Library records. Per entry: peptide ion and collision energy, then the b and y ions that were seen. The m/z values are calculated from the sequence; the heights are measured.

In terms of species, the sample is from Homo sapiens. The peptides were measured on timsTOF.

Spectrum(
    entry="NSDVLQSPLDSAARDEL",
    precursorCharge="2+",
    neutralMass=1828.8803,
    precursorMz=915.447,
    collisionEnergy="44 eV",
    peaks={
    317.109: (55, "b3"),
    416.178: (23, "b4"),
    529.262: (100, "b5"),
    603.310: (26, "y5"),
    657.320: (43, "b6"),
    674.347: (43, "y6"),
    744.352: (46, "b7"),
    761.379: (33, "y7"),
    841.405: (47, "b8"),
    876.406: (66, "y8"),
    954.489: (21, "b9"),
    1086.543: (60, "y10"),
    1156.548: (13, "b11"),
    1173.575: (33, "y11"),
    1227.585: (29, "b12"),
    1301.633: (18, "y12"),
    1414.717: (40, "y13"),
    1454.723: (13, "b14")
}
)

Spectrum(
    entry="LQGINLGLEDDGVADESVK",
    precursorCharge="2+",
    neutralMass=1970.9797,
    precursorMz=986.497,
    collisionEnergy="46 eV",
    peaks={
    242.150: (46, "b2"),
    299.171: (28, "b3"),
    333.213: (46, "y3"),
    412.255: (49, "b4"),
    462.256: (100, "y4"),
    526.298: (51, "b5"),
    577.283: (39, "y5"),
    639.382: (61, "b6"),
    648.320: (35, "y6"),
    747.388: (15, "y7"),
    804.410: (45, "y8"),
    938.531: (28, "b9"),
    1163.506: (23, "y11"),
    1324.674: (46, "b13"),
    1333.612: (7, "y13")
}
)

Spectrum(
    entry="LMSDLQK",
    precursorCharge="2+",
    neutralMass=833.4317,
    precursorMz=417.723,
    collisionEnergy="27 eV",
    peaks={
    388.255: (44, "y3"),
    447.191: (36, "b4"),
    503.282: (18, "y4"),
    590.314: (100, "y5"),
    721.355: (23, "y6")
}
)

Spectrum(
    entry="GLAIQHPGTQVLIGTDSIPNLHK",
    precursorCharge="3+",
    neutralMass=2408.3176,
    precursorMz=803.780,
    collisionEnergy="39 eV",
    peaks={
    284.172: (46, "y2"),
    355.234: (58, "b4"),
    397.256: (44, "y3"),
    502.270: (53, "b10^2"),
    511.299: (63, "y4"),
    512.775: (65, "y9^2"),
    541.285: (25, "y10^2"),
    551.804: (85, "b11^2"),
    597.828: (73, "y11^2"),
    608.346: (81, "b12^2"),
    608.352: (91, "y5"),
    620.352: (46, "b6"),
    654.370: (56, "y12^2"),
    693.399: (59, "b14^2"),
    703.904: (60, "y13^2"),
    721.436: (34, "y6"),
    743.922: (27, "b15^2"),
    774.426: (45, "b8"),
    808.468: (73, "y7"),
    846.968: (20, "y16^2"),
    875.473: (27, "b9"),
    895.494: (77, "y17^2"),
    923.495: (19, "y8"),
    964.023: (41, "y18^2"),
    1003.532: (69, "b10"),
    1024.542: (34, "y9"),
    1063.584: (19, "b21^2"),
    1081.564: (55, "y10"),
    1084.595: (50, "y20^2"),
    1102.600: (57, "b11"),
    1120.113: (49, "y21^2"),
    1176.655: (33, "y22^2"),
    1194.648: (100, "y11"),
    1215.684: (9, "b12"),
    1307.732: (26, "y12")
}
)

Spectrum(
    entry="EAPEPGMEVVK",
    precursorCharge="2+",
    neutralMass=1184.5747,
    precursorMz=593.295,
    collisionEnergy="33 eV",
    peaks={
    345.250: (9, "y3"),
    427.182: (20, "b4"),
    474.292: (8, "y4"),
    605.333: (12, "y5"),
    662.354: (9, "y6"),
    759.407: (100, "y7"),
    888.450: (29, "y8"),
    985.502: (7, "y9"),
    1039.476: (5, "b10")
}
)

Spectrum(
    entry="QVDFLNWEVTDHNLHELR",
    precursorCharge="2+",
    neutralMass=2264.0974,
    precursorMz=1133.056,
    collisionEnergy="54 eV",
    peaks={
    288.203: (86, "y2"),
    417.246: (78, "y3"),
    490.230: (66, "b4"),
    554.305: (100, "y4"),
    603.314: (30, "b5"),
    918.490: (63, "y7"),
    1134.565: (57, "y9")
}
)